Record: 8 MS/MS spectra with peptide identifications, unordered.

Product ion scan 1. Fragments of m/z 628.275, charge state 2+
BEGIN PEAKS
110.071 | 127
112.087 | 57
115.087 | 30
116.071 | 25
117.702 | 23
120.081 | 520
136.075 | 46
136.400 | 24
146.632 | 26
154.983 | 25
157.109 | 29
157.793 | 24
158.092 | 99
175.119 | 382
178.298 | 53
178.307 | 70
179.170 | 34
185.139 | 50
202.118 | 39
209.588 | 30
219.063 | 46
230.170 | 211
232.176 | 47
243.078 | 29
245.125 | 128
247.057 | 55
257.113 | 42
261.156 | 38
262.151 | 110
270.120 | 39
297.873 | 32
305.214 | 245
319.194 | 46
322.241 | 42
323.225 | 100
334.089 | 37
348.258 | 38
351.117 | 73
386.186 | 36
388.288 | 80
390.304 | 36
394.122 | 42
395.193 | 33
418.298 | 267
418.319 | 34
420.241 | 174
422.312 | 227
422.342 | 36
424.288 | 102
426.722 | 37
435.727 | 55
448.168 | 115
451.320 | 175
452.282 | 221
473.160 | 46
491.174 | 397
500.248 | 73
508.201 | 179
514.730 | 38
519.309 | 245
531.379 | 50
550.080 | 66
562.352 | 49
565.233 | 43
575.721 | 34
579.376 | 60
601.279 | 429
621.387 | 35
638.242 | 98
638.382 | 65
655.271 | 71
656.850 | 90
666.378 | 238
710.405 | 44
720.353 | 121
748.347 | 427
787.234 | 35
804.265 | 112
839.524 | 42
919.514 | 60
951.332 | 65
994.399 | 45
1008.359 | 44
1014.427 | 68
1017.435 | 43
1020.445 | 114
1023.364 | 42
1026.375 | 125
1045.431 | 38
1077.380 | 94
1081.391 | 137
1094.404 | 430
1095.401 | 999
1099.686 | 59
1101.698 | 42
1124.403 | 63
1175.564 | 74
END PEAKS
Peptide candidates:
  [+304.2071]-FC[+45.9877]FPC[+45.9877]SR - highly likely, 90%
Fragment assignments: R-NH3 immonium (112.087) | F immonium (120.081) | y1-H2O (157.109) | y1-NH3 (158.092) | y1 (175.119) | y2-NH3 (245.125) | y2 (262.151) | whole tag (305.214) | internal-PC[+45.9877]S (334.089) | y3-NH3 (394.122) | a1 (424.288) | b1 (452.282) | y4-NH3 (491.174) | y4 (508.201) | b2 (601.279) | y5-NH3 (638.242) | y5 (655.271) | a3 (720.353) | b3 (748.347) | y6-NH3 (787.234) | y6 (804.265) | b5 (994.399)

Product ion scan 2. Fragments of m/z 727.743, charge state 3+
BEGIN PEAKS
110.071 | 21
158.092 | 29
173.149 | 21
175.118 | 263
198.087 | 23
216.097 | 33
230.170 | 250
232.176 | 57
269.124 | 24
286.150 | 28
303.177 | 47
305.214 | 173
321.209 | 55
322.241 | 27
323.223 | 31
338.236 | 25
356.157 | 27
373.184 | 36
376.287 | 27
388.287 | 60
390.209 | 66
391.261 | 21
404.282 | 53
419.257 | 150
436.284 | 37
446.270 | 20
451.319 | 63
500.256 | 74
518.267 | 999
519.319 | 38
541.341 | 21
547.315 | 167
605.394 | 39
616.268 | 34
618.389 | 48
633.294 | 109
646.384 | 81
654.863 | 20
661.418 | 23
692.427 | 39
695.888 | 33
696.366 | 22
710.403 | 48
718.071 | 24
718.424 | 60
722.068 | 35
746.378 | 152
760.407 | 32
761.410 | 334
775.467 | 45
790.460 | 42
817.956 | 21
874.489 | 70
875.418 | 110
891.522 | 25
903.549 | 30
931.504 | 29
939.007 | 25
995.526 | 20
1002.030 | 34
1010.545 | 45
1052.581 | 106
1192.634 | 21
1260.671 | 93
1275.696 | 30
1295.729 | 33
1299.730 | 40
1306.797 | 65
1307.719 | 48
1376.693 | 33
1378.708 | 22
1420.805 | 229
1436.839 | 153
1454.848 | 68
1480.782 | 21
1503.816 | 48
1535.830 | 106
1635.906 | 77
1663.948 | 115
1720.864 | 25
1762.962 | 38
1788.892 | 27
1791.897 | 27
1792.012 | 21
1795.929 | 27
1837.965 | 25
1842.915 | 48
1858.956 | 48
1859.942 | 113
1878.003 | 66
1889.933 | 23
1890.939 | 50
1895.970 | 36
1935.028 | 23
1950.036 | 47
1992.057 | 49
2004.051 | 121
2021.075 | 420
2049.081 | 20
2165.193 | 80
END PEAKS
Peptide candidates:
  (tmtpro)-NQVDLK(tmtpro)ELDQSQR - almost certain, 99%
Share of listed intensity explained: 54%
Fragment assignments: y1-NH3 (158.092) | y1 (175.118) | internal-QS-H2O (198.087) | internal-QS (216.097) | y2-NH3 (286.150) | y2 (303.177) | whole tag (305.214) | y3-NH3 (373.184) | y3 (390.209) | a1 (391.261) | b1 (419.257) | y4-H2O (500.256) | y4 (518.267) | a2 (519.319) | b2 (547.315) | y5-NH3 (616.268) | a3 (618.389) | y5 (633.294) | b3 (646.384) | internal-DLK(tmtpro) (661.418) | b7^2 (718.424) | prec-NH3^3 (722.068) | y6 (746.378) | b4 (761.410) | internal-DLK(tmtpro)E (790.460) | y11^2 (817.956) | b5 (874.489) | y7 (875.418) | b11-NH3^2 (931.504) | b6 (1306.797) | y8 (1307.719) | y9 (1420.805) | y10 (1535.830) | b9 (1663.948) | y12 (1762.962) | b10 (1792.012)

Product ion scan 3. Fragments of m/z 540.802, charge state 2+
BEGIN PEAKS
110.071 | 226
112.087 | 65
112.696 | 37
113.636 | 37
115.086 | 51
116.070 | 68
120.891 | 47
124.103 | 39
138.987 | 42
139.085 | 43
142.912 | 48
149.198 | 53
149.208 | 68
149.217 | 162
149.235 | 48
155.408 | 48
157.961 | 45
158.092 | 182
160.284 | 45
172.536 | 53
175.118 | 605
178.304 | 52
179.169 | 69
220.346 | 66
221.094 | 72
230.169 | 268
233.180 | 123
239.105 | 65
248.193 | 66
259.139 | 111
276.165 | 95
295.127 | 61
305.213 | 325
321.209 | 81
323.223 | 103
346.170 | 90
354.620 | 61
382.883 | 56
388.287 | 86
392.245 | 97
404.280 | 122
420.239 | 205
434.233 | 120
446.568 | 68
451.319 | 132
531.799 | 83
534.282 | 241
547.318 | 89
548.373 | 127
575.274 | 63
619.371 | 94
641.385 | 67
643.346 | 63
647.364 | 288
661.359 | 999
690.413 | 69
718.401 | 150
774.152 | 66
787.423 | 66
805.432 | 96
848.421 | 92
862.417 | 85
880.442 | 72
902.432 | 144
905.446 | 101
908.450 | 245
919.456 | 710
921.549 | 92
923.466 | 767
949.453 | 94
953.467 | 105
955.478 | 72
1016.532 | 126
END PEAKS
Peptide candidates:
  (tmtpro)-DNLASTR - almost certain, 99%
Share of listed intensity explained: 41%
Fragment assignments: R-NH3 immonium (112.087) | y1-NH3 (158.092) | y1 (175.118) | y2-NH3 (259.139) | y2 (276.165) | whole tag (305.213) | y3-NH3 (346.170) | a1 (392.245) | b1 (420.239) | y4 (434.233) | prec-H2O^2 (531.799) | b2 (534.282) | y5 (547.318) | a3 (619.371) | y6-H2O (643.346) | b3 (647.364) | y6 (661.359) | b4 (718.401) | b5-H2O (787.423) | b5 (805.432)

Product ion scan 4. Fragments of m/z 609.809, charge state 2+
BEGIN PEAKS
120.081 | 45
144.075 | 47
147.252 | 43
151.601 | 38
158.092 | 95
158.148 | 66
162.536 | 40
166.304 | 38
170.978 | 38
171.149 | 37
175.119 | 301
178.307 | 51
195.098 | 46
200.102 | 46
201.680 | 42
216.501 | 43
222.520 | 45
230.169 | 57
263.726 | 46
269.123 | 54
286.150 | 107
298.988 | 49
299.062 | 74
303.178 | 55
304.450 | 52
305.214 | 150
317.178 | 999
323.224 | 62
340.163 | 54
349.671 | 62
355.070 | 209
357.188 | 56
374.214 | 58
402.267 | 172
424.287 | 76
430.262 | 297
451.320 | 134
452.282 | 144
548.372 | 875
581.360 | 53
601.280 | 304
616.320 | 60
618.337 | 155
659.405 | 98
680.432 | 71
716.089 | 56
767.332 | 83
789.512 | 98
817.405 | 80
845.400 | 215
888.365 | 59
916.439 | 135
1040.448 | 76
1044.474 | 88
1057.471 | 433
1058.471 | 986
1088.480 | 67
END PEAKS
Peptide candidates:
  [+304.2071]-FC[+45.9877]PFAQR - highly likely, 90%
Fragment assignments: F immonium (120.081) | y1-NH3 (158.092) | y1 (175.119) | y2-NH3 (286.150) | y2 (303.178) | whole tag (305.214) | y3-NH3 (357.188) | y3 (374.214) | a1 (424.287) | b1 (452.282) | b2 (601.280) | y5 (618.337) | y6 (767.332) | a4 (817.405) | b4 (845.400) | b5 (916.439)

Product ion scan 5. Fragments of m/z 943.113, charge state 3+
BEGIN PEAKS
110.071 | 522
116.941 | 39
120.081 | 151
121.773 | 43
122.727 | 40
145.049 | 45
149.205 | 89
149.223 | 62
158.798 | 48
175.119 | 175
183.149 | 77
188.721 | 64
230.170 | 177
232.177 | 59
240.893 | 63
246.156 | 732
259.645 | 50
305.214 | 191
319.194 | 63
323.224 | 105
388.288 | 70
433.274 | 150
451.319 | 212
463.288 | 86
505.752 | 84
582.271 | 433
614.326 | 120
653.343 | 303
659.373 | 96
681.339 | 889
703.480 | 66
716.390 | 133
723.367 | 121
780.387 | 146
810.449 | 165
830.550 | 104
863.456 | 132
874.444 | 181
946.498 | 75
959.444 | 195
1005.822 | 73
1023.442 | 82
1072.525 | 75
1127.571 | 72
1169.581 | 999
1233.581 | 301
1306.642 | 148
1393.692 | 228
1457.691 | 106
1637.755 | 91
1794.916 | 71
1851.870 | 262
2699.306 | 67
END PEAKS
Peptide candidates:
  [+304.2071]-M[+15.9949]EAAGFTVSGADHPIC[+45.9877]PVM[+15.9949]LGDAR - highly likely, 90%
Fragment assignments: H immonium (110.071) | F immonium (120.081) | y1 (175.119) | y2 (246.156) | whole tag (305.214) | y6-CH4SO (614.326) | b4-CH4SO (659.373) | b5-CH4SO (716.390) | b4 (723.367) | b5 (780.387) | y8-CH4SO (810.449) | b6-CH4SO (863.456) | y8 (874.444) | y9-CH4SO (959.444) | y9 (1023.442) | y10-CH4SO (1072.525) | b8 (1127.571) | y11-CH4SO (1169.581) | y11 (1233.581) | y12-CH4SO (1306.642) | b12-CH4SO (1393.692) | b12 (1457.691)

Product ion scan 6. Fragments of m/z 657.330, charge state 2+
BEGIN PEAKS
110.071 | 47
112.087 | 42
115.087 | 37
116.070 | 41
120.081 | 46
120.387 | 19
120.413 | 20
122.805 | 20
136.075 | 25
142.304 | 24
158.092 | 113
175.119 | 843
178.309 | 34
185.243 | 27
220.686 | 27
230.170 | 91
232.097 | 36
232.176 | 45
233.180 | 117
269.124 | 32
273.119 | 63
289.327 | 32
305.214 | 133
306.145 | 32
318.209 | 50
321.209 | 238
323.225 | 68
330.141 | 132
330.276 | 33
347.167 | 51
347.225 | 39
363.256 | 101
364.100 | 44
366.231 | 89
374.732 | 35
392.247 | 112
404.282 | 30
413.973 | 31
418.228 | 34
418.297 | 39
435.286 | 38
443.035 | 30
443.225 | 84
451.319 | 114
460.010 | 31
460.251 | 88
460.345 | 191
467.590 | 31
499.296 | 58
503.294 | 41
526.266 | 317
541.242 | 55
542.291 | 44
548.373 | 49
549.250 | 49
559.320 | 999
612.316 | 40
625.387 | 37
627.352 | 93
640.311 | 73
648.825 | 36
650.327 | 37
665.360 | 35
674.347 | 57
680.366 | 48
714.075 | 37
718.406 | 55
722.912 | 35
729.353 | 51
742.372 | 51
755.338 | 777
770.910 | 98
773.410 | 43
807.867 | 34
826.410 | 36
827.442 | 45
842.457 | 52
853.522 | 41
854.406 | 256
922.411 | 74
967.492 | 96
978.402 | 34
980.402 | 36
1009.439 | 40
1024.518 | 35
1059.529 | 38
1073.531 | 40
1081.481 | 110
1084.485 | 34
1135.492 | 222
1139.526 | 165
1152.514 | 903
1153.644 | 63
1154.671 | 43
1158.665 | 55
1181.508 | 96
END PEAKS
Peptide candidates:
  [+304.2071]-SC[+45.9877]VDVLGDR - highly likely, 90%
Fragment assignments: R-NH3 immonium (112.087) | y1-NH3 (158.092) | y1 (175.119) | y2-NH3 (273.119) | whole tag (305.214) | y3-NH3 (330.141) | y3 (347.167) | internal-C[+45.9877]VD (364.100) | b1 (392.247) | y4-NH3 (443.225) | y4 (460.251) | b2 (541.242) | y5-NH3 (542.291) | y5 (559.320) | a3 (612.316) | b3 (640.311) | y6 (674.347) | b4 (755.338) | y7 (773.410) | a5 (826.410) | b5 (854.406) | y8 (922.411) | b6 (967.492) | b7 (1024.518)

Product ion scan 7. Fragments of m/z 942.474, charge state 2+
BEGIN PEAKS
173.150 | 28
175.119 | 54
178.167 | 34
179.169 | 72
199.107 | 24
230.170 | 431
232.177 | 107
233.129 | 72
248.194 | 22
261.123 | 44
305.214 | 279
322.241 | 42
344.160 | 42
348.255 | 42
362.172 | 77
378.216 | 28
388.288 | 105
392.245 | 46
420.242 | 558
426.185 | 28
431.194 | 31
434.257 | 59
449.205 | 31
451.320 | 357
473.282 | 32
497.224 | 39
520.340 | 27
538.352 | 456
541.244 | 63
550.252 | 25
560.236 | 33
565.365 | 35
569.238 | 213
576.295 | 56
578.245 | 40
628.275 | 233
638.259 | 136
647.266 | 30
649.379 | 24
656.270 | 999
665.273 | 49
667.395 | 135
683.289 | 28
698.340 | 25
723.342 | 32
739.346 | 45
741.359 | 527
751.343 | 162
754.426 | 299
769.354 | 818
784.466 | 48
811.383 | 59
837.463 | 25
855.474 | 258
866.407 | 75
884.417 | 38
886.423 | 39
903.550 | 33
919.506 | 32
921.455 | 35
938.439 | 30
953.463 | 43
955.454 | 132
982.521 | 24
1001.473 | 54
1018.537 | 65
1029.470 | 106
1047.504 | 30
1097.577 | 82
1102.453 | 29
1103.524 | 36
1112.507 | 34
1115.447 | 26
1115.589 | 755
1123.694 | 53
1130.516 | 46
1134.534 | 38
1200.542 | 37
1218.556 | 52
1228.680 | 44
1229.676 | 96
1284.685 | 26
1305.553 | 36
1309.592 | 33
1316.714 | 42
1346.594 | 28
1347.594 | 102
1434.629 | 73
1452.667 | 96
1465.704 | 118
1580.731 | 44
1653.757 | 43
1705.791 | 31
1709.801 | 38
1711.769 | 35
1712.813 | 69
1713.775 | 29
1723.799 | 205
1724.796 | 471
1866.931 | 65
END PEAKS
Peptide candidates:
  [+304.2071]-DC[+45.9877]SLPYTSESK[+304.2071] - highly likely, 90%
Fragment assignments: internal-PY-CO (233.129) | internal-PY (261.123) | whole tag (305.214) | internal-PYT-H2O (344.160) | internal-PYT (362.172) | a1 (392.245) | b1 (420.242) | internal-PYTS (449.205) | y1 (451.320) | y2-H2O (520.340) | y2 (538.352) | a2 (541.244) | b2 (569.238) | internal-PYTSE (578.245) | a3 (628.275) | b3-H2O (638.259) | y3-H2O (649.379) | b3 (656.270) | internal-PYTSES (665.273) | y3 (667.395) | a4 (741.359) | b4-H2O (751.343) | y4 (754.426) | b4 (769.354) | y5-H2O (837.463) | y5 (855.474) | b5 (866.407) | a6 (1001.473) | y6 (1018.537) | b6 (1029.470) | y7-H2O (1097.577) | b7-H2O (1112.507) | y7 (1115.589) | b7 (1130.516) | y8 (1228.680) | b9 (1346.594)

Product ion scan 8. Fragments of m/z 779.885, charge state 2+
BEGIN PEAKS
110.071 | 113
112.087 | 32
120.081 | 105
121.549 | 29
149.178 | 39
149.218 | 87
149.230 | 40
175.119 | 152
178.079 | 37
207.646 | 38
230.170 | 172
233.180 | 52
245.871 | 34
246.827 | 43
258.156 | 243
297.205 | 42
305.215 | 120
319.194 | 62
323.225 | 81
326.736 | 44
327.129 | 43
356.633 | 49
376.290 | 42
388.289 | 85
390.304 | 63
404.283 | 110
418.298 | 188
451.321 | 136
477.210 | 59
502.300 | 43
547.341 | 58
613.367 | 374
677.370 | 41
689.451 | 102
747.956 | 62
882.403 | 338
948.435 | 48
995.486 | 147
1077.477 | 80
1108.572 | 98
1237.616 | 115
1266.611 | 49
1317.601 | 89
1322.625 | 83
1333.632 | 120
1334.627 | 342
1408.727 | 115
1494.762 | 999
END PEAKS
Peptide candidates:
  [+304.2071]-LEC[+45.9877]ADLLEM[+15.9949]R - highly likely, 90%
Fragment assignments: R-NH3 immonium (112.087) | y1 (175.119) | y2-CH4SO (258.156) | whole tag (305.215) | a1 (390.304) | b1 (418.298) | b2 (547.341) | y5-CH4SO (613.367) | y5 (677.370) | b5 (882.403) | y8-CH4SO (948.435) | b6 (995.486) | y9-CH4SO (1077.477) | b7 (1108.572) | b8 (1237.616)

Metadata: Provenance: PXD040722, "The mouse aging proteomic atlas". The specimen is from Mus musculus. The protease used was trypsin. The instrument in this experiment was Orbitrap Fusion Lumos.